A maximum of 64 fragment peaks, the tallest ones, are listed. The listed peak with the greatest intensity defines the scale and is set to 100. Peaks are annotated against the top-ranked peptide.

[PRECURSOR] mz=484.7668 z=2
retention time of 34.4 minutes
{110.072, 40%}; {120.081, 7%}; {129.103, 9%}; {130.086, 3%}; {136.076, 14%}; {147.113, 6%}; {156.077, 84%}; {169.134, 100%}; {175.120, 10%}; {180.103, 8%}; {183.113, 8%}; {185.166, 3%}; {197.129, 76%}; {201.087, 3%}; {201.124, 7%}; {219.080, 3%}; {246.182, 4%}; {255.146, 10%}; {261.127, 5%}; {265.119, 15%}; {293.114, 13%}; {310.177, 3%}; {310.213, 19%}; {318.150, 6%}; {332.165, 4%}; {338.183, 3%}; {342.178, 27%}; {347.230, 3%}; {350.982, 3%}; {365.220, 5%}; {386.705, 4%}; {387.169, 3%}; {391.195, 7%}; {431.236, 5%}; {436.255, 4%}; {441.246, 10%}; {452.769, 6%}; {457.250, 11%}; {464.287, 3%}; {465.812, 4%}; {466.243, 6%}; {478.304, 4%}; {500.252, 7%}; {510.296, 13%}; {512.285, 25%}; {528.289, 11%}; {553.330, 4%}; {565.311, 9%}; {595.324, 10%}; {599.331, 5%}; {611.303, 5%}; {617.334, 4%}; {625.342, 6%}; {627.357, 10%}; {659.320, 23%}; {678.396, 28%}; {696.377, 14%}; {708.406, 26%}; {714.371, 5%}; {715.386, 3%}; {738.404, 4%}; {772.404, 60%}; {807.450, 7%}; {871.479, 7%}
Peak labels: y1 +H at 156.077, y2 +V at 255.146, y3 +S at 342.178, y4 +V at 441.246, y5 +A at 512.285, y6 +M(ox) at 659.320, y7 +L at 772.404, y7++ at 386.705, y8 +V at 871.479, b2 +PV at 197.129, b3 +L at 310.213, b4 +M(ox) at 457.250, b5 +A at 528.289, b6 +V at 627.357, y6-CH4SO at 595.324, y7-CH4SO at 708.406, b5-CH4SO at 464.287, b7-H2O at 696.377, a2 at 169.134, prec-CH4SO++ at 452.769, M(ox)A internal at 219.080, LM(ox) internal at 261.127, M(ox)AV internal at 318.150, LM(ox)A internal at 332.165, VLM(ox)A internal at 431.236, Imm-H at 110.072
First choice: PVLM(ox)AVSVH [99%]
Modified residues: oxidation on M4
Theoretical neutral mass: 967.5161 Da
Mass error: +3.1 ppm
Cleavages seen: 8 of 8
Protein match: Epithelial sodium channel subunit delta (SCNN1D, P51172)
Species: Homo sapiens
Precursor neutral mass: 967.519 Da
Residues the ladder does not order: none

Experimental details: The sample was obtained from Homo sapiens. The technique used to fragment the peptides was HCD.